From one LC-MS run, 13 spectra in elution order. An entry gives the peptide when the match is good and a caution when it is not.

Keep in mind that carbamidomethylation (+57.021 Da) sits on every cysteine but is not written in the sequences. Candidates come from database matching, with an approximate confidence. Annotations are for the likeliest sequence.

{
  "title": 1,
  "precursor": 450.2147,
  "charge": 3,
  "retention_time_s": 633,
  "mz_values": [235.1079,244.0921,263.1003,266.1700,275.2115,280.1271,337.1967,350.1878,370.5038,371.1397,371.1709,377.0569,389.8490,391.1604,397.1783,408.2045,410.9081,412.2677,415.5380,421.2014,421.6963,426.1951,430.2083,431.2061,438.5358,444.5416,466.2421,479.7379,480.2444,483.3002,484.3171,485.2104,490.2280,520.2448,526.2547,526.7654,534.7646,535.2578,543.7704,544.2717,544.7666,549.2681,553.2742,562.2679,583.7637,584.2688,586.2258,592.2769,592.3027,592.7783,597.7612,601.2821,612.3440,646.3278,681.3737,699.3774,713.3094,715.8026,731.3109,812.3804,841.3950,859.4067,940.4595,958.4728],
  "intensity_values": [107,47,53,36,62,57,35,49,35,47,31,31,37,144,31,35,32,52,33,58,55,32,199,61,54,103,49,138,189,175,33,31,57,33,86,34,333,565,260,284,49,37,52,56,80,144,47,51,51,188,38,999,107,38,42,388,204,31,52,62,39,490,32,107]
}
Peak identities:
m/z 412.2677: y3
m/z 483.3002: y4
m/z 612.3440: y5
m/z 699.3774: y6
m/z 350.1878: y6^2
m/z 859.4067: y7
m/z 430.2083: y7^2
m/z 958.4728: y8
m/z 479.7379: y8^2
m/z 543.7704: y9^2
m/z 601.2821: y10^2
m/z 263.1003: b2
m/z 391.1604: b3
m/z 490.2280: b4
m/z 681.3737: y6-18
m/z 841.3950: y7-18
m/z 421.2014: y7-18^2
m/z 421.6963: y7-17^2
m/z 940.4595: y8-18
m/z 534.7646: y9-18^2
m/z 535.2578: y9-17^2
m/z 592.2769: y10-18^2
m/z 235.1079: a2
m/z 444.5416: precursor-17^3
m/z 244.0921: int. DQ
m/z 337.1967: int. AHK
m/z 466.2421: int. EAHK
m/z 544.2717: y9^2 isotope
Match: FDQVCSEAHKK [99%]
Calculated mass: 1347.6241 Da
Neutral mass: 1347.622 Da
Stretches of unproven order: H9-K11

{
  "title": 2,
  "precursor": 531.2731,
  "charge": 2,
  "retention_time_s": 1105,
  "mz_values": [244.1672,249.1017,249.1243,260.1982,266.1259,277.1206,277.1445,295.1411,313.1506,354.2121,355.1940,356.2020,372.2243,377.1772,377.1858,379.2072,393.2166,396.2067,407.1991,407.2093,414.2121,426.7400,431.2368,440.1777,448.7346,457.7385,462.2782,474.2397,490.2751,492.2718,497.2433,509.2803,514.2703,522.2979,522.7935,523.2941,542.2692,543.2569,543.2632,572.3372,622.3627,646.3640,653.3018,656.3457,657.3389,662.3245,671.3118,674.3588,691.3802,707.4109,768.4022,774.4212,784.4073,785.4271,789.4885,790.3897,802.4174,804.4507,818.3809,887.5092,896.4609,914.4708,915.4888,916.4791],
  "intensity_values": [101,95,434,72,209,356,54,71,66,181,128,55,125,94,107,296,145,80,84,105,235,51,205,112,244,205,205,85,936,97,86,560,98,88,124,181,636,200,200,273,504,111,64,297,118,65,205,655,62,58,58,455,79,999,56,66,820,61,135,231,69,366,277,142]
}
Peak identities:
m/z 244.1672: y2
m/z 372.2243: y3
m/z 509.2803: y4
m/z 622.3627: y5
m/z 785.4271: y6
m/z 393.2166: y6^2
m/z 914.4708: y7
m/z 457.7385: y7^2
m/z 277.1206: b2
m/z 440.1777: b3
m/z 818.3809: b6
m/z 354.2121: y3-18
m/z 355.1940: y3-17
m/z 768.4022: y6-17
m/z 896.4609: y7-18
m/z 448.7346: y7-18^2
m/z 249.1243: a2
m/z 790.3897: a6
m/z 379.2072: int. LHQ
m/z 414.2121: int. YLH
m/z 542.2692: int. YLHQ
m/z 543.2569: int. EYLH
Match: FEYLHQPK [99%]
Calculated mass: 1060.5342 Da
Neutral mass: 1060.532 Da
Stretches of unproven order: P7-K8

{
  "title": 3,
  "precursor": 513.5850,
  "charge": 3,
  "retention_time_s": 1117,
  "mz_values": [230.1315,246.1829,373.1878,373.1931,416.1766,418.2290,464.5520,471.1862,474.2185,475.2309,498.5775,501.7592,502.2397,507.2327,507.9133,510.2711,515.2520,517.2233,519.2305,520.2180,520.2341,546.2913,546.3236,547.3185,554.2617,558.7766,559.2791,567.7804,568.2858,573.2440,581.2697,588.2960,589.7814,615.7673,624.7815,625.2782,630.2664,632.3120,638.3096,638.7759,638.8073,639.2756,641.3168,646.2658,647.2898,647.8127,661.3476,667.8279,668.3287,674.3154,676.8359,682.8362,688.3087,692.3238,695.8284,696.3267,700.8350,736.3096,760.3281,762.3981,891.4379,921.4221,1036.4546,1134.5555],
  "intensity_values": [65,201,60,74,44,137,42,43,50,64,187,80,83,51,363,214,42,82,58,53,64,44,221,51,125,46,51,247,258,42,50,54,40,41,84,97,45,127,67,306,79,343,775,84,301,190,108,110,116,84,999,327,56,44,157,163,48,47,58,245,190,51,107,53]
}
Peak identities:
m/z 246.1829: y2
m/z 418.2290: y4
m/z 546.3236: y5
m/z 661.3476: y6
m/z 762.3981: y7
m/z 891.4379: y8
m/z 510.2711: y9^2
m/z 1134.5555: y10
m/z 567.7804: y10^2
m/z 641.3168: y11^2
m/z 676.8359: y12^2
m/z 520.2180: b4
m/z 589.7814: b10^2
m/z 647.2898: b11^2
m/z 373.1878: y7-17^2
m/z 501.7592: y9-17^2
m/z 558.7766: y10-18^2
m/z 559.2791: y10-17^2
m/z 632.3120: y11-18^2
m/z 667.8279: y12-18^2
m/z 668.3287: y12-17^2
m/z 760.3281: b6-17
m/z 581.2697: b10-17^2
m/z 638.7759: b11-17^2
m/z 688.3087: b12-17^2
m/z 230.1315: a2
m/z 507.9133: precursor-17^3
m/z 416.1766: int. DKGD
m/z 474.2185: int. DKET
m/z 568.2858: y10^2 isotope
m/z 639.2756: b11-17^2 isotope
Match: WAFDKETDKGDVK [99%]
Calculated mass: 1537.7413 Da
Neutral mass: 1537.733 Da
Stretches of unproven order: V12-K13

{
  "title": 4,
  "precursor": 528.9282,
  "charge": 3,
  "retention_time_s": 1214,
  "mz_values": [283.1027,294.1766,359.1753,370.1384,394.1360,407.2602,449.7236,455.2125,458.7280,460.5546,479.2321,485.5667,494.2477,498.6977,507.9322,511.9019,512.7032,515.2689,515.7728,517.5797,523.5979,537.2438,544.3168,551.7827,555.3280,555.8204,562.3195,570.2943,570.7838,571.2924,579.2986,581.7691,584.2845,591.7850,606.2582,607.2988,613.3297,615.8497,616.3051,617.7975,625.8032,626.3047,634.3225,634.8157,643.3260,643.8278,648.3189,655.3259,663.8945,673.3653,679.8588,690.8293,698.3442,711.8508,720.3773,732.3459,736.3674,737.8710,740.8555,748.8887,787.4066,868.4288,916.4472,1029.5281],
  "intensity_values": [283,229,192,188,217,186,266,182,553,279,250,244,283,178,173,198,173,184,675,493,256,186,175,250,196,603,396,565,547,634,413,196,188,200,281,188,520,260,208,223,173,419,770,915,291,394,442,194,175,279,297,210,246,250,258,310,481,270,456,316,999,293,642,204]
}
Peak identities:
m/z 294.1766: y2
m/z 407.2602: y3
m/z 544.3168: y4
m/z 673.3653: y5
m/z 787.4066: y6
m/z 916.4472: y7
m/z 458.7280: y7^2
m/z 1029.5281: y8
m/z 515.2689: y8^2
m/z 579.2986: y9^2
m/z 643.3260: y10^2
m/z 449.7236: y7-18^2
m/z 570.2943: y9-18^2
m/z 570.7838: y9-17^2
m/z 634.3225: y10-18^2
m/z 634.8157: y10-17^2
m/z 698.3442: y11-18^2
m/z 283.1027: b3-17
m/z 643.8278: y10^2 isotope
Match: NGQQQIENEHIFK [50%]; NGQQQLENEHIFK [50%]
The I/L forms fit the peaks equally well.
Neutral mass: 1583.763 Da

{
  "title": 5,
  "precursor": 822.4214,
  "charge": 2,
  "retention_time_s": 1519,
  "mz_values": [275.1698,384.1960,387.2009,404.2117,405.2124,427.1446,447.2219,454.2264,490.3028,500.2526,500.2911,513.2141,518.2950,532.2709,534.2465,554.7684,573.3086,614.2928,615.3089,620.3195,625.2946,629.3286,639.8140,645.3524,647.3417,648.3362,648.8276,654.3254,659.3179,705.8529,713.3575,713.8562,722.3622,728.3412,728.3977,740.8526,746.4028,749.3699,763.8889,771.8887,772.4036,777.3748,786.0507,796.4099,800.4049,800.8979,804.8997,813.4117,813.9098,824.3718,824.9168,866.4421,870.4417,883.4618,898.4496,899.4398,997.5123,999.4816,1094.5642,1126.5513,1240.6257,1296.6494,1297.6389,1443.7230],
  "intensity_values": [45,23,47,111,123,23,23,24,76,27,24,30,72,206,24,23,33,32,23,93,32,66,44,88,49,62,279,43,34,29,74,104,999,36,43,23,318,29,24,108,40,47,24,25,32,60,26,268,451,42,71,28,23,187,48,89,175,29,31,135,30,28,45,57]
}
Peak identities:
m/z 275.1698: y3
m/z 404.2117: y4
m/z 532.2709: y5
m/z 645.3524: y6
m/z 746.4028: y7
m/z 883.4618: y8
m/z 997.5123: y9
m/z 1126.5513: y10
m/z 620.3195: y11^2
m/z 1296.6494: y12
m/z 648.8276: y12^2
m/z 1443.7230: y13
m/z 722.3622: y13^2
m/z 771.8887: y14^2
m/z 405.2124: b4
m/z 518.2950: b5
m/z 647.3417: b6
m/z 898.4496: b8
m/z 999.4816: b9
m/z 500.2526: b9^2
m/z 1240.6257: b11
m/z 713.8562: b13^2
m/z 749.3699: b14^2
m/z 728.3977: y7-18
m/z 866.4421: y8-17
m/z 554.7684: y10-18^2
m/z 639.8140: y12-18^2
m/z 713.3575: y13-18^2
m/z 387.2009: b4-18
m/z 500.2911: b5-18
m/z 629.3286: b6-18
m/z 1094.5642: b10-18
m/z 740.8526: b14-17^2
m/z 490.3028: a5
m/z 870.4417: a8
m/z 813.4117: precursor-18^2
m/z 813.9098: precursor-17^2
m/z 447.2219: int. FGLE
Match: TVFGLENHTIQEGAK [99%]
Calculated mass: 1642.8315 Da
Neutral mass: 1642.828 Da
Stretches of unproven order: none

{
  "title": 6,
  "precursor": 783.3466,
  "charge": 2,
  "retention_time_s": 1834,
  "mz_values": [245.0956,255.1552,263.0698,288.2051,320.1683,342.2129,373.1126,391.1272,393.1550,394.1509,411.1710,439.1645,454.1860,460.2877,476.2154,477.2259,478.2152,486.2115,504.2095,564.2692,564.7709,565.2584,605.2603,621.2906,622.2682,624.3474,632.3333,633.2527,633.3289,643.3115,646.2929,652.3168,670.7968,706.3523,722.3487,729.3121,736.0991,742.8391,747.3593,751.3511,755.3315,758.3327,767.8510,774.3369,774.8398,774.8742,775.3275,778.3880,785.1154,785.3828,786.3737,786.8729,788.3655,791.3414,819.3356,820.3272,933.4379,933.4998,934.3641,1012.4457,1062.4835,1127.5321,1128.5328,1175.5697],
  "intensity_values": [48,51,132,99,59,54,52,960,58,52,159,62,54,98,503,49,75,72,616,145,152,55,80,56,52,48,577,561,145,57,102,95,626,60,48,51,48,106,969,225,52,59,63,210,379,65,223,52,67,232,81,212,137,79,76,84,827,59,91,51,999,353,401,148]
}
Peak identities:
m/z 288.2051: y2
m/z 460.2877: y4
m/z 632.3333: y6
m/z 747.3593: y7
m/z 933.4379: y8
m/z 1062.4835: y9
m/z 1175.5697: y10
m/z 652.3168: y11^2
m/z 263.0698: b2
m/z 391.1272: b3
m/z 504.2095: b4
m/z 633.2527: b5
m/z 819.3356: b6
m/z 934.3641: b7
m/z 342.2129: y3-17
m/z 643.3115: y11-18^2
m/z 373.1126: b3-18
m/z 755.3315: b6-64
m/z 476.2154: a4
m/z 605.2603: a5
m/z 791.3414: a6
m/z 751.3511: precursor-64^2
m/z 774.3369: precursor-18^2
m/z 774.8398: precursor-17^2
Match: M[Oxidation]DQIEWDGDTALR [99%]
Calculated mass: 1564.6828 Da
Neutral mass: 1564.679 Da
Stretches of unproven order: M1-D2, G8-D9, T10-A11, L12-R13

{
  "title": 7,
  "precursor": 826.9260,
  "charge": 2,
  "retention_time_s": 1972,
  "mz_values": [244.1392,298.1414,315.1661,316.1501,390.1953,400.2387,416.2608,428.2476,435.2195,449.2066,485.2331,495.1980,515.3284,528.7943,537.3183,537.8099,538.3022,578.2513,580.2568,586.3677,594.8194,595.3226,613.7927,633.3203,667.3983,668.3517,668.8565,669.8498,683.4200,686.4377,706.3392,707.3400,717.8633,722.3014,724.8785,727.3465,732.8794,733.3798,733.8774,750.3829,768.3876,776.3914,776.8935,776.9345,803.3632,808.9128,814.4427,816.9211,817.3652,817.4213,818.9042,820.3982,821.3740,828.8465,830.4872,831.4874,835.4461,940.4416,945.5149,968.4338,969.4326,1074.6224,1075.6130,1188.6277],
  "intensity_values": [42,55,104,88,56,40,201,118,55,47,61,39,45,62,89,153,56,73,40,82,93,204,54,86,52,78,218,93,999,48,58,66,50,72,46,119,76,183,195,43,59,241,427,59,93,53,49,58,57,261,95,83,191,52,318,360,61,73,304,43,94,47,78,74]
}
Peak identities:
m/z 390.1953: y3
m/z 633.3203: y5
m/z 669.8498: y11^2
m/z 315.1661: b3
m/z 428.2476: b4
m/z 820.3982: b7
m/z 717.8633: y12-17^2
m/z 298.1414: b3-17
m/z 803.3632: b7-17
Match: SNLLMNFTVDKENK [90%]
Calculated mass: 1651.8240 Da
Neutral mass: 1651.837 Da
Stretches of unproven order: S1-L3, M5-F7, T8-V9, D10-K11, E12-K14
Probably mixed in: VSEFDKDFPAVIQR [z=2] - b3 316.1501, y3 416.2608, y4 515.3284, y5 586.3677, y6 683.4200, b6 706.3392, y7 830.4872, y8 945.5149, b8 968.4338, y10 1188.6277

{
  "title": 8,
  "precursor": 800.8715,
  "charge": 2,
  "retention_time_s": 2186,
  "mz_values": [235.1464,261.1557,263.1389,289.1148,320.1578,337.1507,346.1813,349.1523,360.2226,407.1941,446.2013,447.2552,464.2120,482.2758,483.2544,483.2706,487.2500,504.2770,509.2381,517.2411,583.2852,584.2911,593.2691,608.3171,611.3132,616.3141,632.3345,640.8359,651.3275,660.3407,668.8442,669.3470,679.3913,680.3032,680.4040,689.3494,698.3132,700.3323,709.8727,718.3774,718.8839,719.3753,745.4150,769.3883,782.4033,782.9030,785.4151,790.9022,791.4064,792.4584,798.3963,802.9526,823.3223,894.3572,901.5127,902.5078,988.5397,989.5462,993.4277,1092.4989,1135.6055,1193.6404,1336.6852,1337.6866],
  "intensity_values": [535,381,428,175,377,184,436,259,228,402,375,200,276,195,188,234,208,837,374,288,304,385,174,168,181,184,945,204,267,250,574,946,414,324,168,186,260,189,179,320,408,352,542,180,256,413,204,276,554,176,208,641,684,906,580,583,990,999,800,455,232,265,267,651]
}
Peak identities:
m/z 823.3223: y7
m/z 894.3572: y8
m/z 993.4277: y9
m/z 1092.4989: y10
m/z 346.1813: b3
m/z 509.2381: b4
m/z 608.3171: b5
Match: TMLYVVASDEMEGR [90%]
Calculated mass: 1599.7273 Da
Neutral mass: 1599.728 Da
Stretches of unproven order: T1-L3, S8-R14
Probably mixed in: YVGSGFSVGLQGSVNK [z=2] - y2 261.1557, b2 263.1389, b3 320.1578, y3 360.2226, b4 407.1941, y4 447.2552, b5 464.2120, y5 504.2770, y6 632.3345, b7 698.3132, y7 745.4150, y9 901.5127, y10 988.5397, y11 1135.6055, y14 1336.6852

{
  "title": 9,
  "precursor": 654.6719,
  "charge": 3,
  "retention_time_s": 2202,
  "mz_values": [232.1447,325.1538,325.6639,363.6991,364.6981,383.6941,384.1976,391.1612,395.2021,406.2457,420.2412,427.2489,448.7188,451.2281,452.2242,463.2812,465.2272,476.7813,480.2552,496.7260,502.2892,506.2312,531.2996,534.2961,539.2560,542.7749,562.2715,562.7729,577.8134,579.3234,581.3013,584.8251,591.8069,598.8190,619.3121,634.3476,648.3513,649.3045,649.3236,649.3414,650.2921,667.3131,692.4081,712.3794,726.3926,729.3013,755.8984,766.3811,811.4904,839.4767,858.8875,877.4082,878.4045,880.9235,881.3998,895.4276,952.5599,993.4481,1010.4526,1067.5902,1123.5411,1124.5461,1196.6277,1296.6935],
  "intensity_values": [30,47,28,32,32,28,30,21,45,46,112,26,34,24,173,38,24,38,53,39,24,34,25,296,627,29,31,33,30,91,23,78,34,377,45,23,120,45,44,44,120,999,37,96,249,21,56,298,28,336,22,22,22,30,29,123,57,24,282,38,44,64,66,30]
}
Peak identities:
m/z 395.2021: y3
m/z 452.2242: y4
m/z 539.2560: y5
m/z 667.3131: y6
m/z 766.3811: y7
m/z 383.6941: y7^2
m/z 895.4276: y8
m/z 1010.4526: y9
m/z 1123.5411: y10
m/z 562.2715: y10^2
m/z 480.2552: b4
m/z 579.3234: b5
m/z 726.3926: b6
m/z 363.6991: b6^2
m/z 839.4767: b7
m/z 420.2412: b7^2
m/z 952.5599: b8
m/z 476.7813: b8^2
m/z 1067.5902: b9
m/z 534.2961: b9^2
m/z 1196.6277: b10
m/z 598.8190: b10^2
m/z 648.3513: b11^2
m/z 712.3794: b12^2
m/z 755.8984: b13^2
m/z 649.3045: y6-18
m/z 650.2921: y6-17
m/z 325.1538: y6-18^2
m/z 877.4082: y8-18
m/z 878.4045: y8-17
m/z 496.7260: y9-18^2
m/z 451.2281: int. HDVV
m/z 562.7729: y10^2 isotope
Match: KHDVVFILDEVQSGYGR [99%]
Calculated mass: 1961.0007 Da
Neutral mass: 1960.994 Da
Stretches of unproven order: K1-V4, Y15-R17

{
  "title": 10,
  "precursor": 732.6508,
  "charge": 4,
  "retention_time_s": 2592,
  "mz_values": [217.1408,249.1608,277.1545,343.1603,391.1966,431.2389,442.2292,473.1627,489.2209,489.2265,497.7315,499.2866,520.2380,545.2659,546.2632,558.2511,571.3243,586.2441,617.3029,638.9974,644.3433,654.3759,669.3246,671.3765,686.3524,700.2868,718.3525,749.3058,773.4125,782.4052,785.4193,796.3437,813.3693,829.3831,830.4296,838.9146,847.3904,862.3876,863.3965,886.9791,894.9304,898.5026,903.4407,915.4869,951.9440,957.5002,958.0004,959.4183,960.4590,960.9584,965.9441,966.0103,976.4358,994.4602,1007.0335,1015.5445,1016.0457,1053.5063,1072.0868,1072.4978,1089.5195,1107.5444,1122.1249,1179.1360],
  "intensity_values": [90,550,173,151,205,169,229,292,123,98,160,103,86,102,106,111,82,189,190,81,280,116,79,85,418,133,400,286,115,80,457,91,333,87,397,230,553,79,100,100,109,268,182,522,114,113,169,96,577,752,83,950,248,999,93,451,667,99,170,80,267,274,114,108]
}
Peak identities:
m/z 773.4125: y13^2
m/z 830.4296: y14^2
m/z 886.9791: y15^2
m/z 915.4869: y16^2
m/z 966.0103: y17^2
m/z 644.3433: y17^3
m/z 1015.5445: y18^2
m/z 1072.0868: y19^2
m/z 1179.1360: y21^2
m/z 571.3243: b5
m/z 686.3524: b6
m/z 785.4193: b7
m/z 898.5026: b8
m/z 957.5002: y8-17
m/z 1007.0335: y18-17^2
m/z 669.3246: b6-17
m/z 343.1603: int. NID
m/z 442.2292: int. VNID
m/z 1016.0457: y18^2 isotope
Match: MLVNIDVLVTGLNNTLDKNTQENLKK [90%]
Calculated mass: 2926.5798 Da
Neutral mass: 2926.574 Da
Stretches of unproven order: M1-I5, N14-K26
Probably mixed in: YINENDINLIFETADHFK [z=3] - b2 277.1545, b3 391.1966, y3 431.2389, b4 520.2380, y4 546.2632, y5 617.3029, y6 718.3525, b6 749.3058, y7 847.3904, b7 862.3876, b8 976.4358, y8 994.4602, b9 1089.5195, y9 1107.5444

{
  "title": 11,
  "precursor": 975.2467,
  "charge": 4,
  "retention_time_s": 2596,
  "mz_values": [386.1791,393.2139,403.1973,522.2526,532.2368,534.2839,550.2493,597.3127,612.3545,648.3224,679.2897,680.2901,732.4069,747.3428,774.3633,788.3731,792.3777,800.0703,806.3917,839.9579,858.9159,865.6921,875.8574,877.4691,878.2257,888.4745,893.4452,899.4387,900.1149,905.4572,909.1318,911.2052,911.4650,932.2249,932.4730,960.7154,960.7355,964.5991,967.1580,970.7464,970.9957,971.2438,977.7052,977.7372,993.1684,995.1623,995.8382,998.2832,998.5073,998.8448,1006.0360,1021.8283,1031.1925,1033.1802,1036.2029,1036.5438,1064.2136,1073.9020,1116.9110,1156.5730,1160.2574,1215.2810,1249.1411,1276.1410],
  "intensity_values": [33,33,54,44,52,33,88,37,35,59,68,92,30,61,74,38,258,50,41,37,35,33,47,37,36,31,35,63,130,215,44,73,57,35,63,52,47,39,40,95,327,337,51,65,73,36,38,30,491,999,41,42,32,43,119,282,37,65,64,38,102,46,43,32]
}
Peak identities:
m/z 732.4069: y6
m/z 932.4730: y25^3
m/z 998.5073: y27^3
m/z 1036.2029: y28^3
m/z 1073.9020: y29^3
m/z 1116.9110: y30^3
m/z 550.2493: b5
m/z 679.2897: b6
m/z 792.3777: b7
m/z 905.4572: b8
m/z 899.4387: b24^3
m/z 839.9579: y15-18^2
m/z 403.1973: b4-18
m/z 532.2368: b5-18
m/z 774.3633: b7-18
m/z 1156.5730: b11-18
m/z 522.2526: a5
m/z 970.7464: precursor-18^4
m/z 970.9957: precursor-17^4
m/z 971.2438: precursor-17^4 isotope
m/z 998.8448: y27^3 isotope
m/z 1036.5438: y28^3 isotope
Match: VGTYEELIPTADLVCNLTPDKQHTSVVNAIMPLMK [60%]; something unlisted [40%]
Neutral mass: 3896.958 Da

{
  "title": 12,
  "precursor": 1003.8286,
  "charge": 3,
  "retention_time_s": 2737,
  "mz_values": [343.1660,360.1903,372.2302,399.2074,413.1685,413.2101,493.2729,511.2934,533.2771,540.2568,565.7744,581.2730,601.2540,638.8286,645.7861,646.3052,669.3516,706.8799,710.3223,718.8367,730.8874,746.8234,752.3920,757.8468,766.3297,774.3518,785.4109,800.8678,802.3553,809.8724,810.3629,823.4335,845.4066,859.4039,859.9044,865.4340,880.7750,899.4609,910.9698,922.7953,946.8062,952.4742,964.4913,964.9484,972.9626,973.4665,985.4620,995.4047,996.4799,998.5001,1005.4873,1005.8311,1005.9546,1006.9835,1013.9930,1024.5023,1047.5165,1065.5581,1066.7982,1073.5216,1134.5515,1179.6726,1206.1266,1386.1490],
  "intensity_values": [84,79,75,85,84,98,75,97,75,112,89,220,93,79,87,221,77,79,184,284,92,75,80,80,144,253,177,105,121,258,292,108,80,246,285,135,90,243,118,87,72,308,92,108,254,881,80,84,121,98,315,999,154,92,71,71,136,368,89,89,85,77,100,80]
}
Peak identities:
m/z 865.4340: y7
m/z 952.4742: y8
m/z 1065.5581: y9
m/z 533.2771: y9^2
m/z 785.4109: b7
m/z 899.4609: b8
m/z 973.4665: y17-18^2
m/z 1047.5165: y18-17^2
m/z 413.2101: int. QAVN
Match: IPVEAFQNFDEEQAVNIISNTFNIEK [60%]; something unlisted [40%]
Neutral mass: 3008.464 Da

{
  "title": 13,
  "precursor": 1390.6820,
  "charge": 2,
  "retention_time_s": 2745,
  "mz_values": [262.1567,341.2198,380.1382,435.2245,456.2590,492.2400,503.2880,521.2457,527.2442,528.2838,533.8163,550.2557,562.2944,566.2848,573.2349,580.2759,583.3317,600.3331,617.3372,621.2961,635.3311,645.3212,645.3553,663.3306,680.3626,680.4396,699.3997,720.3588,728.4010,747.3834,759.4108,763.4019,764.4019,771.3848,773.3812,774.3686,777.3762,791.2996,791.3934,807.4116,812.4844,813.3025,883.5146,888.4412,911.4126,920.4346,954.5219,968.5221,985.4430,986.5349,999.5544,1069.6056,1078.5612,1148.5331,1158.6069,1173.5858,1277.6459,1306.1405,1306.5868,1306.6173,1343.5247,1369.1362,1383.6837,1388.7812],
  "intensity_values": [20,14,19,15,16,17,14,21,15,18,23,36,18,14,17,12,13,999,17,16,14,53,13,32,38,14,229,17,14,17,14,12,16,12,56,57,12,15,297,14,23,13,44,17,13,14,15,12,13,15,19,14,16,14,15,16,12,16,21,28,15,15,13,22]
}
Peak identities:
m/z 503.2880: y4
m/z 600.3331: y5
m/z 699.3997: y6
m/z 812.4844: y7
m/z 883.5146: y8
m/z 1069.6056: y10
m/z 1173.5858: y21^2
m/z 435.2245: b4
m/z 550.2557: b5
m/z 663.3306: b6
m/z 791.3934: b7
m/z 888.4412: b8
m/z 1148.5331: b10
m/z 1306.5868: b12
m/z 764.4019: y14-18^2
m/z 645.3212: b6-18
m/z 773.3812: b7-18
m/z 774.3686: b7-17
m/z 763.4019: a7
Match: VATYDLQPEMSAYELADALVPELNK [99%]
Calculated mass: 2779.3626 Da
Neutral mass: 2779.349 Da
Stretches of unproven order: V1-Y4, E9-M10, S11-A12, Y13-L15, A16-D17, E22-K25

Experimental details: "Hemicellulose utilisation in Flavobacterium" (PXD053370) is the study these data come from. Derived from Flavobacterium sp. F52. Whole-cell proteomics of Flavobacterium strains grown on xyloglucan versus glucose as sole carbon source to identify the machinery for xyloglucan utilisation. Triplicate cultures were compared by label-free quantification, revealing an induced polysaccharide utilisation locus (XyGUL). Cultures harvested at mid-late growth, lysed by boiling in LDS buffer, single SDS-PAGE gel band excised, reduced/alkylated, trypsin digested; nanoLC-ESI-MS/MS on Orbitrap Fusion, 60 min gradient, 25 cm column; MaxQuant LFQ. Sample details: strain: DSM2064 (UW101); material: whole cells; medium: minimal A medium with xyloglucan. Proteins were proteolysed with trypsin. The instrument used was Orbitrap Fusion.